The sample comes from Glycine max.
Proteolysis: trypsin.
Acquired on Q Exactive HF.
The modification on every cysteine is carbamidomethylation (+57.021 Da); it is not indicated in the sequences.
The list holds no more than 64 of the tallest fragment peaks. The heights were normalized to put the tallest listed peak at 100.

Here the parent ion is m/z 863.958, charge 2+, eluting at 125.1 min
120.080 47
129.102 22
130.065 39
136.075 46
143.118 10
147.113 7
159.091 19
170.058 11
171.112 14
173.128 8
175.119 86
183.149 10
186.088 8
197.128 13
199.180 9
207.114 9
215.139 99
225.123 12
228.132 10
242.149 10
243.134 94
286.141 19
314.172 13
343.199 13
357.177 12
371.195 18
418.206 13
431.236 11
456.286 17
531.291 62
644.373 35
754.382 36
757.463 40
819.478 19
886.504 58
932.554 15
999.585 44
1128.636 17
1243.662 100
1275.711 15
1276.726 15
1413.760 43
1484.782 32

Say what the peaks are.
internal GI-CO (143.12), internal GI (171.11), y1 (175.12), a2 (215.14), b2-H2O (225.12), internal IQ (242.15), b2 (243.13), internal GID (286.14), b3 (314.17), a4 (343.20), internal IQD (357.18), b4 (371.20), y3 (418.21), y4 (531.29), y5 (644.37), y6 (757.46), y7 (886.50), y8 (999.59), y9 (1128.64), y10 (1243.66), y12 (1413.76), y13 (1484.78)

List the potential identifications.
LEAGIDELELIIQDR
Match confidence: 0.90

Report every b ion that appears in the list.
b2, b3 and b4.

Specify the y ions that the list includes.
y1, y3, y4, y5, y6, y7, y8, y9, y10, y12 and y13.

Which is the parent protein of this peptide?
peptidylprolyl isomerase (GLYMA_19G009700, I1N5T2), residues 188 to 202.

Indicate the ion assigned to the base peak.
m/z 1243.662 represents y10, namely the last 10 residues (DELELIIQDR), charge 1+.